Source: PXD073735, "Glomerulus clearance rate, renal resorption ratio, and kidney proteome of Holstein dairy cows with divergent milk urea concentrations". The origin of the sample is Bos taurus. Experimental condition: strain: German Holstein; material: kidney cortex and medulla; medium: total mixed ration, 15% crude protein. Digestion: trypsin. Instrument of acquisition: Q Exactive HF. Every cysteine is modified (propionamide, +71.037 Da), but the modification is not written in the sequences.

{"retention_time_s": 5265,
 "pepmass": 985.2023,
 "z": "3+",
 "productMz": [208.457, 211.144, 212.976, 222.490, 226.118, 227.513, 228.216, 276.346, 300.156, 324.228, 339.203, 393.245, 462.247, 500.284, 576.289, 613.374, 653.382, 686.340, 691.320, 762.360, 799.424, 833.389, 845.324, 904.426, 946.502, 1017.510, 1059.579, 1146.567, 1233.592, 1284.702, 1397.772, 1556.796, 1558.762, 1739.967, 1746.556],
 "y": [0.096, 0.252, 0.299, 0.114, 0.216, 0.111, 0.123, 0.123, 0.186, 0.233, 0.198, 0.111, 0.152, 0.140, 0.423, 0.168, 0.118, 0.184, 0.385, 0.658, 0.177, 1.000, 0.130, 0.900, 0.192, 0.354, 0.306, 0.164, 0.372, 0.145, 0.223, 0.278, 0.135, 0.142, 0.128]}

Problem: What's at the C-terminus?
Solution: Arginine, symbol R.

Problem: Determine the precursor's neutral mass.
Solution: The neutral mass is 2952.585 Da, from (m/z − 1.00728) × 3.

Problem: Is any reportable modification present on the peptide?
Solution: Negative.

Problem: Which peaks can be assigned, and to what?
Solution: {"y3": 462.247, "y4": 576.289, "y5": 691.320, "y6": 762.360, "y7": 833.389, "y8": 904.426, "y9": 1017.510, "y10": 1146.567, "y11": 1233.592, "y14": 1556.796, "b3": 300.156, "b7": 686.340, "b8": 799.424, "b9": 946.502, "b10": 1059.579, "b13": 1284.702, "b14": 1397.772, "internal LP": 211.144, "internal PGA": 226.118, "internal LPL": 324.228, "internal LPGA": 339.203, "internal PAALF": 500.284, "internal PLLSEL": 653.382}

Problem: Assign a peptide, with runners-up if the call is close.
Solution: LDAFPAALFLPGALPLLSELAAADNCLR, 99%